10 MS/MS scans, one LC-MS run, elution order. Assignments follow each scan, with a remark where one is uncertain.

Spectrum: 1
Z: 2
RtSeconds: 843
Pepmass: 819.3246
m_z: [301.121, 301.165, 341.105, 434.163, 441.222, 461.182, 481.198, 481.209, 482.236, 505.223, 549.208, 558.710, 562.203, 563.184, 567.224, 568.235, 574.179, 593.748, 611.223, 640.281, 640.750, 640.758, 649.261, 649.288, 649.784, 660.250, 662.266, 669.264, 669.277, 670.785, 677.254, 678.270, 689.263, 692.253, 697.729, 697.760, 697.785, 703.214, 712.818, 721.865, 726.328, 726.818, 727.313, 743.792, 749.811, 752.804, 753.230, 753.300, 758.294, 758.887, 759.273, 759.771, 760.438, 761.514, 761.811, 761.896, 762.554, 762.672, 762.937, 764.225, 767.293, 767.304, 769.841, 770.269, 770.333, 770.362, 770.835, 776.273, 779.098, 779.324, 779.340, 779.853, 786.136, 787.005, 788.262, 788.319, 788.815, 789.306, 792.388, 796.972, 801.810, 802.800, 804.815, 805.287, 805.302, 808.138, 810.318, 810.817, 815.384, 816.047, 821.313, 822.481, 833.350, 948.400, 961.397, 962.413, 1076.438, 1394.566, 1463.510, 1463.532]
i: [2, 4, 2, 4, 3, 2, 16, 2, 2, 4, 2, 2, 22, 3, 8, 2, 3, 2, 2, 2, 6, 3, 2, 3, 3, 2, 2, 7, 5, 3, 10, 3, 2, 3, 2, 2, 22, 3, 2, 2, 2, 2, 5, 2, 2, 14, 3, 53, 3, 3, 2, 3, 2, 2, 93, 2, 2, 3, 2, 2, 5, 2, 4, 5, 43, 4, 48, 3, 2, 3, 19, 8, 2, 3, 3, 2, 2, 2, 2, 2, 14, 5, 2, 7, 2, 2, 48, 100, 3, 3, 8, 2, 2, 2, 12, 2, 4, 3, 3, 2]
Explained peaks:
y3-18: 301.165
b4-17: 341.105
y7(2+): 481.198
y9-17(2+): 558.710
y4: 562.203
y9(2+): 567.224
y10(2+): 640.758
a7: 649.261
b11(2+): 660.250
y11(2+): 669.264
b7: 677.254
y12-17(2+): 689.263
y12(2+): 697.785
y13-18(2+): 752.804
y13-17(2+): 753.300
y13(2+): 761.811
precursor-98(2+): 770.333
precursor-98(2+) isotope: 770.835
y6-17: 788.262
y6: 805.287
precursor-18(2+): 810.318
precursor-17(2+): 810.817
b8: 833.350
y7: 961.397
b10: 1076.438
y12: 1394.566
b13: 1463.532
Proposed peptide: DQGGFGDRNEY(ph)GSR - 0.95
Mods: phosphorylation on Y11
Molecular formula: C63H93N22O28P
Theoretical neutral mass: 1636.6267 Da
Mass error: +4.8 ppm
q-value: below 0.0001

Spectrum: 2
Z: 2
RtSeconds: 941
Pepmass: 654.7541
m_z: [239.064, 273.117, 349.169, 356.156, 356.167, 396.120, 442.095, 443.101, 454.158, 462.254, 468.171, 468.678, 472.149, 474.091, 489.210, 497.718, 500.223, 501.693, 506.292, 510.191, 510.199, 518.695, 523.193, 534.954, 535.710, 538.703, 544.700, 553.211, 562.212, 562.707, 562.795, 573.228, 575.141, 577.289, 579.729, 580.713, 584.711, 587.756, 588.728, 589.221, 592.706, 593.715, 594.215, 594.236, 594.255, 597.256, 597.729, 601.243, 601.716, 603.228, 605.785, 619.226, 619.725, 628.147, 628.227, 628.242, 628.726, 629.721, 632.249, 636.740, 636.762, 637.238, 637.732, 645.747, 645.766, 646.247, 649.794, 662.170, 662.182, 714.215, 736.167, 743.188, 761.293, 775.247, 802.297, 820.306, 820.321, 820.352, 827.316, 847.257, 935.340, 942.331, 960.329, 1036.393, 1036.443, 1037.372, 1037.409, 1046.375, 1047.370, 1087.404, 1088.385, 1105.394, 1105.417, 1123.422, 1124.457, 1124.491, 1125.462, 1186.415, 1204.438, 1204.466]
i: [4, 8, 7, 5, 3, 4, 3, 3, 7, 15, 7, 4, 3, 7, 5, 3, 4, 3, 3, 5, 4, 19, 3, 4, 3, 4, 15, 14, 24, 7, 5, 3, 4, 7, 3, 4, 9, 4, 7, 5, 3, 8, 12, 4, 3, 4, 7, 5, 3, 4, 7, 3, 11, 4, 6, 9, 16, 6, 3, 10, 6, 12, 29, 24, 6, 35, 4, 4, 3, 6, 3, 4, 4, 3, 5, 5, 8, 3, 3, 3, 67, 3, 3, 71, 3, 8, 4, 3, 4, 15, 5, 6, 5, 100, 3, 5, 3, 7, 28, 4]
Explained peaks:
b3: 273.117
y8-17(2+): 510.191
y8(2+): 518.695
y9-18(2+): 553.211
y9(2+): 562.212
y10-18(2+): 588.728
y10-17(2+): 589.221
y10(2+): 597.729
precursor-18(2+): 645.747
precursor-17(2+): 646.247
y8: 1036.393
y9-18: 1105.417
y9: 1123.422
Proposed peptide: NASKPS(ph)SS(ph)TNR - 0.25 or NASKPS(ph)S(ph)STNR - 0.20 or NASKPS(ph)SST(ph)NR - 0.15 or NASKPSS(ph)S(ph)TNR - 0.05 or other - 0.35
The doubt is over which residue is modified.

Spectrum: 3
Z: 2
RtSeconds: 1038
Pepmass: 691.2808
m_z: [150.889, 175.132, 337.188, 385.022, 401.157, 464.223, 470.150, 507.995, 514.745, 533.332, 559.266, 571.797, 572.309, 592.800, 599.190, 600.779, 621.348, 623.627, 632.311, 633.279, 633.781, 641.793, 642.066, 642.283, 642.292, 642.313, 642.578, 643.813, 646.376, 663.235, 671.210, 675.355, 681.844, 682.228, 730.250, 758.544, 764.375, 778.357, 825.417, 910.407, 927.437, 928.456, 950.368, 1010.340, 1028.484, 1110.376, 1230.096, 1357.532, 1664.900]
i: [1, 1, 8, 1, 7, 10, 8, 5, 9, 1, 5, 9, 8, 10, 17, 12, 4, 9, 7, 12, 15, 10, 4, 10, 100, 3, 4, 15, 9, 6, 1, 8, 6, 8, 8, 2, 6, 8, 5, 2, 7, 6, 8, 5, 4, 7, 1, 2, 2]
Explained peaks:
y7(2+): 464.223
y8(2+): 514.745
precursor-98(2+): 642.292
y5: 675.355
y7-17: 910.407
y7: 927.437
y8: 1028.484
b9: 1110.376
Proposed peptide: S(ph)GETDHQQFPR - 0.90
Mods: phosphorylation on S1
Molecular formula: C54H81N18O23P
Theoretical neutral mass: 1380.5460 Da
Mass error: +0.8 ppm
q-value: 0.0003

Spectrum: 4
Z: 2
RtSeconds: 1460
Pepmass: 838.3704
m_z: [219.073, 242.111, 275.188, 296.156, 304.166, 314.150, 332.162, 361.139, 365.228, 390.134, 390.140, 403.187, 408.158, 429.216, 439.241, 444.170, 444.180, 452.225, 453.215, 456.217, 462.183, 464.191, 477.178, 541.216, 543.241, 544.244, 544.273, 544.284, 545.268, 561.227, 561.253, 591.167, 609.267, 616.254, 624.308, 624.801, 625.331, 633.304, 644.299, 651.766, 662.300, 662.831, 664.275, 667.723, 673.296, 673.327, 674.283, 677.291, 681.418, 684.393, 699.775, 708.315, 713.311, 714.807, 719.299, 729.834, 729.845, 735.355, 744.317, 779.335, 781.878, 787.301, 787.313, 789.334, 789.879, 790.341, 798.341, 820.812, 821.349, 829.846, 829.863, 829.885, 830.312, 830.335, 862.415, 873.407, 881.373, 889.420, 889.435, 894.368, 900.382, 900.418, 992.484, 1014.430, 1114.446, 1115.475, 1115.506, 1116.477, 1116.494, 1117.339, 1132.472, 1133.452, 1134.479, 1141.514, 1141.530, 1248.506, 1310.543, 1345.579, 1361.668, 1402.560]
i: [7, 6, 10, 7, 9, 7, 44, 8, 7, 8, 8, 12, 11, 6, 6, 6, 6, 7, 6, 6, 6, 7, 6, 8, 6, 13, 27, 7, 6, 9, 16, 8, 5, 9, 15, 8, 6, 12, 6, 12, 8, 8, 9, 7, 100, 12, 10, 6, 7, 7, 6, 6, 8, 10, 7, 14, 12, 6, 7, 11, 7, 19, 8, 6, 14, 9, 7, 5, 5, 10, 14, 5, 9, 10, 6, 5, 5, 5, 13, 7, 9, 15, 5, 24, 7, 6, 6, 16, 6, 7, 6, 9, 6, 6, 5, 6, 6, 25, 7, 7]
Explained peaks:
b3-18: 242.111
y5-18: 429.216
b5-18: 444.170
b5: 462.183
b6-18: 543.241
y6: 544.273
b6: 561.253
b7-18: 644.299
b7: 662.300
y14(2+): 744.317
y15-17(2+): 779.335
y7: 787.301
precursor-17(2+): 829.846
b9: 889.420
y8: 900.382
y9: 1014.430
b10-18: 1114.446
y10: 1115.475
b10: 1132.472
Proposed peptide: TSASDVTNIY(ph)PGDAGK - 0.90
Mods: phosphorylation on Y10
Molecular formula: C67H107N18O30P
Theoretical neutral mass: 1674.7138 Da
Mass error: +7.4 ppm
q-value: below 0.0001

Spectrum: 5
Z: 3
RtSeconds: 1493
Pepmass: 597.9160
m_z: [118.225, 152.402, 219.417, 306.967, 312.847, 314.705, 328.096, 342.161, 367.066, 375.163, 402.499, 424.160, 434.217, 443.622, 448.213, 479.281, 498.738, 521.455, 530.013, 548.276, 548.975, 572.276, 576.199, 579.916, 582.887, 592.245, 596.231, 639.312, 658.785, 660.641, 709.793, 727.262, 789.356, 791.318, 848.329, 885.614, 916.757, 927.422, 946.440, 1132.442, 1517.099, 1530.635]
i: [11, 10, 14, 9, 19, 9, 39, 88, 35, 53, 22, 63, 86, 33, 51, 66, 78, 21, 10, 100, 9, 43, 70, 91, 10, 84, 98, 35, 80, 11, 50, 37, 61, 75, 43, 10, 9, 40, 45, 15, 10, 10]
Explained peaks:
b4: 375.163
y3: 434.217
precursor-17(3+): 592.245
y6: 789.356
y8-18: 927.422
Proposed peptide: GPGYTQY(ph)GVSMHC(cam)VR - 0.45 or GPGY(ph)TQYGVSMHC(cam)VR - 0.10 or other - 0.45
The doubt is over which residue is modified.

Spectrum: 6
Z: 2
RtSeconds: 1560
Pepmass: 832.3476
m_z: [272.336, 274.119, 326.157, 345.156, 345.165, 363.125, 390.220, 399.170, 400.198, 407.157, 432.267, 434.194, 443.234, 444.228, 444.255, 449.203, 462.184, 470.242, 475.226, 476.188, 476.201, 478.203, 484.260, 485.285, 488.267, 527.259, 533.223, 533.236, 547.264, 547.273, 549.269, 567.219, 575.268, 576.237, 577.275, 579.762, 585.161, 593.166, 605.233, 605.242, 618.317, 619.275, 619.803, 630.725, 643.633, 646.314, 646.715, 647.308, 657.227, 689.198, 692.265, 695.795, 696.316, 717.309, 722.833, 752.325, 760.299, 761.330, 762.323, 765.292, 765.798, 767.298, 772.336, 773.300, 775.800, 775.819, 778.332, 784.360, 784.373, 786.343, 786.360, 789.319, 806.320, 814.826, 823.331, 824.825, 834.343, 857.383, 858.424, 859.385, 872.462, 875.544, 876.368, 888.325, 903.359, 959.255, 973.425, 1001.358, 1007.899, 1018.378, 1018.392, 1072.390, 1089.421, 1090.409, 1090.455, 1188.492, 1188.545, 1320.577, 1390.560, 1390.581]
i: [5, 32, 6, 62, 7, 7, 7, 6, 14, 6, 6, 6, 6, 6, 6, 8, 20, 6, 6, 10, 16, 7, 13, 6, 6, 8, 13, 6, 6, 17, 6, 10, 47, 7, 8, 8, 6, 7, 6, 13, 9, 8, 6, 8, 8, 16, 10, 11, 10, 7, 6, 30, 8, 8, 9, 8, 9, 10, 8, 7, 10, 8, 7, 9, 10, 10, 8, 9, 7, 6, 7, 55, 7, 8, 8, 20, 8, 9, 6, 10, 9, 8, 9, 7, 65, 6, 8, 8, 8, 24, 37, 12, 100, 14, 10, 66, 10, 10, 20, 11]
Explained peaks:
b2: 274.119
b3: 345.156
internal C(cam)AMV: 462.184
b4: 476.201
a5: 547.273
b5: 575.268
y4: 605.233
b6: 646.314
y5: 692.265
y12(2+): 695.795
b7: 761.330
y13-17(2+): 767.298
y13(2+): 775.800
y6: 789.319
precursor-18(2+): 823.331
y7: 903.359
y8-17: 1001.358
y8: 1018.392
y9-17: 1072.390
y9: 1089.421
y10: 1188.492
y12: 1390.581
Proposed peptide: LC(cam)AMVADNPSY(ph)NTK - 0.99
Mods: carbamidomethylation on C2 and phosphorylation on Y11
Molecular formula: C66H107N18O26PS2
Theoretical neutral mass: 1662.6783 Da
Mass error: +1.4 ppm
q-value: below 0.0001

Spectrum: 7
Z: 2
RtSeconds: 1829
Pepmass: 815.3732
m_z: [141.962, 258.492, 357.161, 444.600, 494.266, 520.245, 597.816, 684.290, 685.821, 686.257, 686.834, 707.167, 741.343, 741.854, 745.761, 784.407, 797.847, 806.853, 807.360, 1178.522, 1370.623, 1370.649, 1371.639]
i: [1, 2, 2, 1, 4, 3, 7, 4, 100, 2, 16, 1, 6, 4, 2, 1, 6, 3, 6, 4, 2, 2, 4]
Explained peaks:
b3: 357.161
b6: 684.290
y11(2+): 685.821
y12-17(2+): 741.343
precursor-17(2+): 806.853
y11: 1370.623
Proposed peptide: MQPPTESQVTY(ph)LR - 0.65 or MQPPTES(ph)QVTYLR - 0.10 or other - 0.25
The doubt is over which residue is modified.

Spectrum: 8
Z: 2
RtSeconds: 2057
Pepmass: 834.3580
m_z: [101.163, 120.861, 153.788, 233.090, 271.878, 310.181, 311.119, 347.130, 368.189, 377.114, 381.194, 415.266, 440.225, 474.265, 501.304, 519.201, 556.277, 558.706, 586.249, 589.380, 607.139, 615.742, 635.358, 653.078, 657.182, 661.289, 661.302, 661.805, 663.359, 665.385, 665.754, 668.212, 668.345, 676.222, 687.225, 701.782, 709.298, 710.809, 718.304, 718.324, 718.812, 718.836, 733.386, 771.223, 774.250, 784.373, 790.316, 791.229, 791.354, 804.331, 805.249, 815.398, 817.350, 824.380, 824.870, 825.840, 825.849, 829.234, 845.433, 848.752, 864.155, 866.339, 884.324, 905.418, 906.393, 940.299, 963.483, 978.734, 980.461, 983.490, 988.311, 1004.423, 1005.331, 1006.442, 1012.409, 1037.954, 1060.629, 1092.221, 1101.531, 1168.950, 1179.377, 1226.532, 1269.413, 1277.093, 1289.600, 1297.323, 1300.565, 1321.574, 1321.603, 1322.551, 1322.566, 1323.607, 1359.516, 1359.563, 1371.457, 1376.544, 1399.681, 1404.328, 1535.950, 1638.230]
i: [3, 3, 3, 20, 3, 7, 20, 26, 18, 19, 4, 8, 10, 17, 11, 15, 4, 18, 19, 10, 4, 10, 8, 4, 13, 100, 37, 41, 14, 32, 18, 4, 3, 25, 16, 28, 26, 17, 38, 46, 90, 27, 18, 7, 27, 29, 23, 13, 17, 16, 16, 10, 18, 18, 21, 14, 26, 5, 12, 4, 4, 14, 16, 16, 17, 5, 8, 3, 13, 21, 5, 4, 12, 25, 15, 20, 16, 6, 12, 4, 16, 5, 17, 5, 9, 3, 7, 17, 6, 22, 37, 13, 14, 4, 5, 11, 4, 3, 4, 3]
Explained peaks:
y2: 310.181
y10(2+): 661.289
y5: 665.385
b5: 687.225
y11-18(2+): 709.298
y11(2+): 718.304
b6: 774.250
precursor-17(2+): 825.840
y8-18: 963.483
y10: 1321.574
Proposed peptide: TMNPY(ph)SNDILEYK - 0.95
Mods: phosphorylation on Y5
Molecular formula: C70H107N16O27PS
Theoretical neutral mass: 1666.6950 Da
Mass error: +3.9 ppm
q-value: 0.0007

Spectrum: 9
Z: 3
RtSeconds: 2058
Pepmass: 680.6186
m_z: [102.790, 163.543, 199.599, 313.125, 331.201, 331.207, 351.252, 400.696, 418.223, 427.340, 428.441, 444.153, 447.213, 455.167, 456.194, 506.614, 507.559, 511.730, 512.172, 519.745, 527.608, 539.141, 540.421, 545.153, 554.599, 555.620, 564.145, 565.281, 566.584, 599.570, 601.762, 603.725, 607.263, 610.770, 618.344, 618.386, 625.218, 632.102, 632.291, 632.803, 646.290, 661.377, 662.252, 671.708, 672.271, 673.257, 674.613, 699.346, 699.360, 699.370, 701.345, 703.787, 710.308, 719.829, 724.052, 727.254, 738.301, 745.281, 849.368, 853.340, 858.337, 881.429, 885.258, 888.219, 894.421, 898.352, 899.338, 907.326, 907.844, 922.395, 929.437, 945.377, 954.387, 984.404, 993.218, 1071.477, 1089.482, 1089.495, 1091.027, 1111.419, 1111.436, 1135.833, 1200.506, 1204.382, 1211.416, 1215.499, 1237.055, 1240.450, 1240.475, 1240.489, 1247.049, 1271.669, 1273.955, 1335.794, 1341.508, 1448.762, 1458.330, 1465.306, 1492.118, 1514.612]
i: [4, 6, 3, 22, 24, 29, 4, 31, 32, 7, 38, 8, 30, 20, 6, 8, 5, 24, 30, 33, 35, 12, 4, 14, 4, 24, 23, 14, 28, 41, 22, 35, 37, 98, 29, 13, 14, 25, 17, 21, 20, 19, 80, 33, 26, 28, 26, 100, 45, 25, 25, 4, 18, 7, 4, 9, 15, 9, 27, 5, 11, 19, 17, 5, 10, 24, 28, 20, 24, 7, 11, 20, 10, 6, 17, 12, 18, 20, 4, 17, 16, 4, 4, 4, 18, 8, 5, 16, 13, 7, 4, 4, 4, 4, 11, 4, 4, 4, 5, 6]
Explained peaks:
y6(2+): 400.696
b4: 607.263
internal IY(ph)HM: 625.218
b10-18(2+): 662.252
precursor-18(3+): 674.613
y5: 699.346
a5: 710.308
b5: 738.301
b6: 853.340
y13-18(2+): 898.352
y13(2+): 907.326
y7: 929.437
b8: 1111.419
b9: 1240.450
b10: 1341.508
Proposed peptide: IIY(ph)HMDEEETPY(ph)LVK - 0.99
Mods: phosphorylation on Y3 and phosphorylation on Y12
Molecular formula: C86H132N18O33P2S
Theoretical neutral mass: 2038.8400 Da
Mass error: -3.0 ppm
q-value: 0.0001

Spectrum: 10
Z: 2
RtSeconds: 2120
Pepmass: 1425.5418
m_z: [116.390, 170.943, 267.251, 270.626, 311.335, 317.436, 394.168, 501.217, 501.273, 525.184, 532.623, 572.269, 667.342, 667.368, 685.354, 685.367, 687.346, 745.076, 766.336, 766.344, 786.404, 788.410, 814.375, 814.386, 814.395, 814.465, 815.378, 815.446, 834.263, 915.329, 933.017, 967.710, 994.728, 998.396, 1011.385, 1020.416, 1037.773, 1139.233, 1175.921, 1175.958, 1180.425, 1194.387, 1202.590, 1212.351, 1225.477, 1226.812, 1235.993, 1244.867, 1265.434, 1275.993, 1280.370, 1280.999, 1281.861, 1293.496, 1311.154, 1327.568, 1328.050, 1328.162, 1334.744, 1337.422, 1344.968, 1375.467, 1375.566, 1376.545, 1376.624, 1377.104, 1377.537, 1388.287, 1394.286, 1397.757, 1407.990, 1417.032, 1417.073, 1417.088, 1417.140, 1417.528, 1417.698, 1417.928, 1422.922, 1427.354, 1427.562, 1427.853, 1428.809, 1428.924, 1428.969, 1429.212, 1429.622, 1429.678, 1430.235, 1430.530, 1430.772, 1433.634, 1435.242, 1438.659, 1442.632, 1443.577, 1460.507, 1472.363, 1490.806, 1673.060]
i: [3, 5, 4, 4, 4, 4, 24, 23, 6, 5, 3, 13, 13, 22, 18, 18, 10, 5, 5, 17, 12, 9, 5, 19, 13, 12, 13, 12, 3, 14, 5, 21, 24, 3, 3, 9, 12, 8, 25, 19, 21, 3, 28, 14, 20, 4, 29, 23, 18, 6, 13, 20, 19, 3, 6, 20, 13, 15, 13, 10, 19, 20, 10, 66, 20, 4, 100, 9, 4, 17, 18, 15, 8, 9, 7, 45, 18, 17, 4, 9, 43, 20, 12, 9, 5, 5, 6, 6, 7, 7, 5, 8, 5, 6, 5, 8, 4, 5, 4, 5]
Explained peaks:
b6: 572.269
b7-18: 667.342
b7: 685.354
y7: 766.344
a8: 786.404
b8: 814.395
y8-18: 915.329
y21-98(2+): 1175.958
precursor-98(2+): 1376.545
precursor-17(2+): 1417.032
Proposed peptide: GQDTVAIEGFTDEEDT(ph)ES(ph)GGEGQYR - 0.30 or GQDTVAIEGFT(ph)DEEDTES(ph)GGEGQYR - 0.10 or GQDTVAIEGFT(ph)DEEDT(ph)ESGGEGQYR - 0.05 or GQDTVAIEGFTDEEDTES(ph)GGEGQY(ph)R - 0.05 or other - 0.50
The doubt is over which residue is modified.

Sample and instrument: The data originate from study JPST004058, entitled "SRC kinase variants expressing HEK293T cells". This one is from Homo sapiens. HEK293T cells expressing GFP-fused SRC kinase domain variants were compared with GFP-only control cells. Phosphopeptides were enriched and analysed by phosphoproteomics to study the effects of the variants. Sample details: strain: HEK293T; material: cell lysate; extract: TiO2 phosphopeptide enrichment. Protease for the digest: trypsin.